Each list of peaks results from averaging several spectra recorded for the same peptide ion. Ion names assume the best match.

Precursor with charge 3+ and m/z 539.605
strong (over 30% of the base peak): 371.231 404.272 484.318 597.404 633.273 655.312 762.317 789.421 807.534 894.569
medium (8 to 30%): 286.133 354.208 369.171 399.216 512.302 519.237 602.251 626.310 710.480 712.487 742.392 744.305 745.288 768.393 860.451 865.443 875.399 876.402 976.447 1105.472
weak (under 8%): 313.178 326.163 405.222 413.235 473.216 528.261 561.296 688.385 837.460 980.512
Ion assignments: 519.237 is y4 | 633.273 is y5 +N | 762.317 is y6 +E | 875.399 is y7 +L | 976.447 is y8 +T | 1105.472 is y9 +E | 286.133 is b3 +VDA | 399.216 is b4 +I | 512.302 is b5 +I | 742.392 is b7 +ET | 744.305 is y6-H2O | 745.288 is y6-NH3 | 837.460 is b8-H2O | 413.235 is DAII internal | 473.216 is ETLE internal | 876.402 is y7 iso1
Matches:
1) VDAIIETLENDEQK (99%)
Molecular formula: C68H113N17O28; Calculated monoisotopic mass: 1615.7941 Da

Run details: The sample was obtained from Zea mays. The fragmentation method was CID.